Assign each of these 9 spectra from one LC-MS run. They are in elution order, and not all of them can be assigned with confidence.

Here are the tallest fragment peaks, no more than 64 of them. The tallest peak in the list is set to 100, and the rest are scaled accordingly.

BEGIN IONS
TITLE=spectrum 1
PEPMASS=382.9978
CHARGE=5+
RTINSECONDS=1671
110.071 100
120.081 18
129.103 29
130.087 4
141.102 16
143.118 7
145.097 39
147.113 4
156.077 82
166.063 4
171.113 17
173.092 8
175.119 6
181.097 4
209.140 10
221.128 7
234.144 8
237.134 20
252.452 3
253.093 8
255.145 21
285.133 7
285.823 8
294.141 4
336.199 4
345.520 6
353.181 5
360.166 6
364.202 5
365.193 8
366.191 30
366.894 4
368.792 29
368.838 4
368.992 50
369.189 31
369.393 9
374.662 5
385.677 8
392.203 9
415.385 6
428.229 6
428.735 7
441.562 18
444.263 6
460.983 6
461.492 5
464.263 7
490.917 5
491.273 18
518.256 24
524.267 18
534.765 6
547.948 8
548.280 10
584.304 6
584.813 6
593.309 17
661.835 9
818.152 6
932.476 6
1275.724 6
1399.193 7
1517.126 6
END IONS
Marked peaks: 156.077 = y1, 255.145 = y2, 392.203 = y3, 491.273 = y4, 428.229 = y7++, 285.823 = y7+++, 593.309 = y10++, 661.835 = y11++, 441.562 = y11+++, 524.267 = y13+++, 547.948 = y14+++, 368.792 = y16^5, 237.134 = y2-H2O, 584.304 = y10-H2O++, 141.102 = a2, 145.097 = internal-TA-CO, 173.092 = internal-TA, 253.093 = internal-HD, 285.133 = internal-FH, 365.193 = internal-HNI, 464.263 = internal-HNIV, 110.071 = immonium H, 120.081 = immonium F, 368.992 = y16^5 M+1, 428.735 = y7++ M+1, 548.280 = y14+++ M+1
Possible identities:
  APTATFHDSKHNIVHVH (0.99)
Mods: none

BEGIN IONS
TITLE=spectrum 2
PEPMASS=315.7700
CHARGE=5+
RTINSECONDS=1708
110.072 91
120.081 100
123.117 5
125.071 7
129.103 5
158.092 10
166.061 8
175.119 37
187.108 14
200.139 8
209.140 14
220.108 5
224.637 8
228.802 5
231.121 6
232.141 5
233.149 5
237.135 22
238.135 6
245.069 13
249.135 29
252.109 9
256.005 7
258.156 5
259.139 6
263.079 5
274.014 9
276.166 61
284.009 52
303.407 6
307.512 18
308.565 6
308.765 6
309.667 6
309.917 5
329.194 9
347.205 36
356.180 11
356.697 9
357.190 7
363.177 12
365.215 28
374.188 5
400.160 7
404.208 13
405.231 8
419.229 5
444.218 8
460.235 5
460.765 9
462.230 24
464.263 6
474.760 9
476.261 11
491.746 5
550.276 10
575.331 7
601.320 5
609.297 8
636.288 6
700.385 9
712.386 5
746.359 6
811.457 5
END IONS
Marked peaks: 175.119 = y1, 276.166 = y2, 347.205 = y3, 462.230 = y4, 609.297 = y5, 746.359 = y6, 491.746 = y8++, 158.092 = y1-NH3, 258.156 = y2-H2O, 259.139 = y2-NH3, 329.194 = y3-H2O, 444.218 = y4-H2O, 249.135 = b2-NH3, 125.071 = b2-NH3++, 363.177 = b3-H2O, 476.261 = b4-H2O, 575.331 = b5-H2O, 712.386 = b6-H2O, 356.697 = b6-H2O++, 357.190 = b6-NH3++, 811.457 = b7-H2O, 474.760 = b8-H2O++, 209.140 = internal-VH-CO, 237.135 = internal-VH, 400.160 = internal-HFD, 110.072 = immonium H, 120.081 = immonium F
Possible identities:
  KHN[Deamidated]IVHVHFDATR (0.50)
  KHNIVHVHFDATR as its M+1 isotope (0.50)
The extra dalton could be deamidation or an isotope peak.

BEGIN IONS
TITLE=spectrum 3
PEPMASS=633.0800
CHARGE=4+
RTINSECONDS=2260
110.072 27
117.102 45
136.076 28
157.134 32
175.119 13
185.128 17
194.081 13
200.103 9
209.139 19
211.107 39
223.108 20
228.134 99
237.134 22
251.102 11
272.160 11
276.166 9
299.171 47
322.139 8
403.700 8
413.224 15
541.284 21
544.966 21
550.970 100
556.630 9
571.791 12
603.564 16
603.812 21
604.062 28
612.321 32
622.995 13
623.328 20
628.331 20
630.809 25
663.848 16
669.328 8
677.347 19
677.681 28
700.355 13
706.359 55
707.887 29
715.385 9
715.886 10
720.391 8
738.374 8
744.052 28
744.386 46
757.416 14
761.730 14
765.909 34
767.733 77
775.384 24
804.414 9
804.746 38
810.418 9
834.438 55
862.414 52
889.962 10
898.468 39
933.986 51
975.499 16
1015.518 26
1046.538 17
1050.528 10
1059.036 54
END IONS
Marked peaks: 715.886 = y14++, 623.328 = y18+++, 677.681 = y19+++, 744.386 = y21+++, 228.134 = b2, 299.171 = b3, 628.331 = b11++, 804.746 = b23+++, 889.962 = y17-H2O++, 1050.528 = y20-H2O++, 211.107 = b2-NH3, 715.385 = b7-H2O, 541.284 = b10-H2O++, 322.139 = internal-SYA, 110.072 = immonium H, 136.076 = immonium Y
Possible identities:
  VQALSYAQHTRQLISC[Carbamidomethyl]GGDGGIVV (0.90)
Mods: carbamidomethylation on C16

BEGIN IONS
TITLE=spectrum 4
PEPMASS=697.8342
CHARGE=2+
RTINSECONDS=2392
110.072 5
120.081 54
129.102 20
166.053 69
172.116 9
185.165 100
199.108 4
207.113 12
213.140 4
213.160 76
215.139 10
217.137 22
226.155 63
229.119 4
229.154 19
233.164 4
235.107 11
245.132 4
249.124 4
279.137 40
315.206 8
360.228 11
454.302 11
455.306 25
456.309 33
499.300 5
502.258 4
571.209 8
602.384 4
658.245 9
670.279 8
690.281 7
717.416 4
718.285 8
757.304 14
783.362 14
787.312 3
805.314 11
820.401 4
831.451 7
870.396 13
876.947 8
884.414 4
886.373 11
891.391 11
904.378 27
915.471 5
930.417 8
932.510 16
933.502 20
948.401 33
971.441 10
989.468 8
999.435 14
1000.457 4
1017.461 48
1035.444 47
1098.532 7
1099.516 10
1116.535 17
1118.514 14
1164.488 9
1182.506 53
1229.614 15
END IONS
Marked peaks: 166.053 = y1, 279.137 = y2, 891.391 = y8, 948.401 = y9, 1035.444 = y10, 1182.506 = y11, 213.160 = b2, 360.228 = b3, 1017.461 = b10, 1116.535 = b11, 1229.614 = b12, 215.139 = y2-CH4SO, 884.414 = y9-CH4SO, 971.441 = y10-CH4SO, 1118.514 = y11-CH4SO, 1164.488 = y11-H2O, 1098.532 = b11-H2O, 185.165 = a2, 989.468 = a10, 207.113 = internal-FS-CO, 235.107 = internal-FS, 110.072 = immonium H, 120.081 = immonium F
Possible identities:
  VLFSGSSDHSVIM[Oxidation] (0.98)
Mods: oxidation on M13

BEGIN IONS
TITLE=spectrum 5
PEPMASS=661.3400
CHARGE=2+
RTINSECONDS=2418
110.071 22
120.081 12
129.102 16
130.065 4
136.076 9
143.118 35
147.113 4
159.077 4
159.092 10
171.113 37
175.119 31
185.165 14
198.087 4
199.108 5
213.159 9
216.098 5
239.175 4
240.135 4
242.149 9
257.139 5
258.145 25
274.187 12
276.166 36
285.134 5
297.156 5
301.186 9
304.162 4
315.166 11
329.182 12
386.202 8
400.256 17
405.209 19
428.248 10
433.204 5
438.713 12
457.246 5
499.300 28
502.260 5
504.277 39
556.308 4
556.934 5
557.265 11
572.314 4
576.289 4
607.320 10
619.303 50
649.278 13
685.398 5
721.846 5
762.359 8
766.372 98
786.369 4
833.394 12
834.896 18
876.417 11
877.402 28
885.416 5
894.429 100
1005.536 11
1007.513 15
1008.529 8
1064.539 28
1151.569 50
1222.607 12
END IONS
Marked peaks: 175.119 = y1, 276.166 = y2, 405.209 = y3, 504.277 = y4, 619.303 = y5, 766.372 = y6, 894.429 = y7, 1007.513 = y8, 1064.539 = y9, 1151.569 = y10, 576.289 = y10++, 1222.607 = y11, 171.113 = b2, 258.145 = b3, 315.166 = b4, 428.248 = b5, 556.308 = b6, 876.417 = y7-H2O, 877.402 = y7-NH3, 438.713 = y7-H2O++, 240.135 = b3-H2O, 297.156 = b4-H2O, 143.118 = a2, 400.256 = a5, 159.077 = internal-AS, 198.087 = internal-ASG-H2O, 216.098 = internal-ASG, 242.149 = internal-LQ, 329.182 = internal-ASGL, 386.202 = internal-SGLQ, 120.081 = immonium F
Possible identities:
  VASGLQFDVETR (0.99)
Mods: none

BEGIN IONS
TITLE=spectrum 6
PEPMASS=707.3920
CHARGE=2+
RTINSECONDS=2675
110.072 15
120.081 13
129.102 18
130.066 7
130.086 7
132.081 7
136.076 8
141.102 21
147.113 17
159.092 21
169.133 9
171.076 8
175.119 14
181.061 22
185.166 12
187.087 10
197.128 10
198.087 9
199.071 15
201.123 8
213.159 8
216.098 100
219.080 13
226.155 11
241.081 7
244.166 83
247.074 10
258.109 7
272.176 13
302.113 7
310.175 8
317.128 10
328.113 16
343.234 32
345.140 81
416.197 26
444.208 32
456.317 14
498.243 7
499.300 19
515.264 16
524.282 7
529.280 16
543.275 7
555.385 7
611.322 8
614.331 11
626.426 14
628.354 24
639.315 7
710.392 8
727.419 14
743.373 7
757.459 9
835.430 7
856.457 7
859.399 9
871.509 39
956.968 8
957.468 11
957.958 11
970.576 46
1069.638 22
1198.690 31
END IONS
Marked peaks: 147.113 = y1, 244.166 = y2, 343.234 = y3, 456.317 = y4, 555.385 = y5, 626.426 = y6, 757.459 = y7, 871.509 = y8, 970.576 = y9, 1069.638 = y10, 1198.690 = y11, 216.098 = b2, 345.140 = b3, 444.208 = b4, 543.275 = b5, 859.399 = b8, 129.102 = y1-H2O, 130.086 = y1-NH3, 226.155 = y2-H2O, 198.087 = b2-H2O, 199.071 = b2-NH3, 328.113 = b3-NH3, 639.315 = b6-H2O, 169.133 = internal-VP-CO, 185.166 = internal-VI-CO, 197.128 = internal-VP, 213.159 = internal-VI, 258.109 = internal-QE, 317.128 = internal-NMA, 416.197 = internal-VNMA
Possible identities:
  SQEVVNMAVIVPK (0.99)
Mods: none

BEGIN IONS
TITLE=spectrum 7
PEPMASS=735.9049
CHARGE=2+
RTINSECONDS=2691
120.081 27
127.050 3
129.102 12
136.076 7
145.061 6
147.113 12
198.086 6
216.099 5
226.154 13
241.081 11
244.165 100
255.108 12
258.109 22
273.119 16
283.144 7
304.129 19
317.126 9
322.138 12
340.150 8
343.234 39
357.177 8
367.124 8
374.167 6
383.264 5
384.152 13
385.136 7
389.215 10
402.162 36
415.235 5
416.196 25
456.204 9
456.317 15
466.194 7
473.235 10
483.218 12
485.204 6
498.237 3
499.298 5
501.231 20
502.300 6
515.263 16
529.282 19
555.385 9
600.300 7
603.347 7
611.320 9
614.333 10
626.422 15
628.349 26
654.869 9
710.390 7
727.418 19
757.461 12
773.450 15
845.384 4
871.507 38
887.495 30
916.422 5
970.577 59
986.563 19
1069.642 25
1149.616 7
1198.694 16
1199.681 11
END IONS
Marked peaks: 147.113 = y1, 244.165 = y2, 343.234 = y3, 456.317 = y4, 555.385 = y5, 626.422 = y6, 757.461 = y7, 871.507 = y8, 970.577 = y9, 1069.642 = y10, 1198.694 = y11, 145.061 = b2, 273.119 = b3, 402.162 = b4, 501.231 = b5, 600.300 = b6, 845.384 = b8, 916.422 = b9, 129.102 = y1-H2O, 226.154 = y2-H2O, 654.869 = y12-H2O++, 127.050 = b2-H2O, 255.108 = b3-H2O, 384.152 = b4-H2O, 385.136 = b4-NH3, 483.218 = b5-H2O, 374.167 = a4, 473.235 = a5, 198.086 = internal-SQ-H2O, 216.099 = internal-SQ, 258.109 = internal-QE, 317.126 = internal-NMA, 357.177 = internal-QEV, 383.264 = internal-AVIV, 415.235 = internal-MAVI, 416.196 = internal-VNMA
Possible identities:
  GSQEVVNMAVIVPK (0.99)
Mods: none

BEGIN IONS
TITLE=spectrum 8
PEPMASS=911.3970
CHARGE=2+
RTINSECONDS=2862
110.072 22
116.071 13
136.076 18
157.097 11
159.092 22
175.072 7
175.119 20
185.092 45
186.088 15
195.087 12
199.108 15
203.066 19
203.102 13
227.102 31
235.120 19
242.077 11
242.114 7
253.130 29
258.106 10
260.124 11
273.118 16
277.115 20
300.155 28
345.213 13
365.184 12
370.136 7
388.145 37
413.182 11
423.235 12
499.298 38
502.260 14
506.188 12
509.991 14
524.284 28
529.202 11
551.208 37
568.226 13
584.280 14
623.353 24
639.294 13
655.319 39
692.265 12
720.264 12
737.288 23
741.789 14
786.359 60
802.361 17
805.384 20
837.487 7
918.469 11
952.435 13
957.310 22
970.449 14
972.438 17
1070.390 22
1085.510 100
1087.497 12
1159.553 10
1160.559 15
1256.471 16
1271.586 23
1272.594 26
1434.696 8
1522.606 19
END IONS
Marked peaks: 116.071 = y1, 203.102 = y2, 300.155 = y3, 639.294 = y6, 802.361 = y7, 1085.510 = y10, 1271.586 = y11, 203.066 = b2, 388.145 = b4, 551.208 = b5, 737.288 = b6, 185.092 = y2-H2O, 413.182 = y4-H2O, 970.449 = y9-H2O, 242.077 = b3-H2O, 370.136 = b4-H2O, 720.264 = b6-NH3, 175.072 = a2, 273.118 = internal-SGQ, 584.280 = internal-PSVYH, 655.319 = internal-PSVYHA, 110.072 = immonium H, 136.076 = immonium Y, 159.092 = immonium W, 1272.594 = y11 M+1
Possible identities:
  DSGQYWPSVYHAMPSP (0.99)
Mods: none

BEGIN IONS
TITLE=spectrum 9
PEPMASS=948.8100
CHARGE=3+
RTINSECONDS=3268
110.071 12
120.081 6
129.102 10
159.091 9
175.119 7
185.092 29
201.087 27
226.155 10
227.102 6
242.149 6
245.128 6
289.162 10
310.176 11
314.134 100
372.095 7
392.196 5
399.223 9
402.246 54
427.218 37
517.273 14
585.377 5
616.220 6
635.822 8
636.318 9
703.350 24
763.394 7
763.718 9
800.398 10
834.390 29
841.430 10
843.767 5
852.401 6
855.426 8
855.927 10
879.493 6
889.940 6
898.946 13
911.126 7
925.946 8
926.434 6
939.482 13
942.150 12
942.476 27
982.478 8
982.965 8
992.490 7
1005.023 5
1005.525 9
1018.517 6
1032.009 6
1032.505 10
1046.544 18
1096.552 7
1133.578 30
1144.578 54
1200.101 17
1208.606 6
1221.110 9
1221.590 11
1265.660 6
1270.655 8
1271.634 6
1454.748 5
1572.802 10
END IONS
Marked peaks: 175.119 = y1, 289.162 = y3, 402.246 = y4, 517.273 = y5, 703.350 = y6, 834.390 = y7, 1046.544 = y9, 1133.578 = y10, 635.822 = y11++, 852.401 = y16++, 982.478 = y18++, 1032.009 = y19++, 110.071 = immonium H, 120.081 = immonium F, 159.091 = immonium W, 636.318 = y11++ M+1, 1032.505 = y19++ M+1
Possible identities:
  WDPVQRVLFSGSSDHSVIMWDIGGR (0.90)
Mods: none

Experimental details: The sample material stems from Homo sapiens. MS2 fragmentation method: HCD.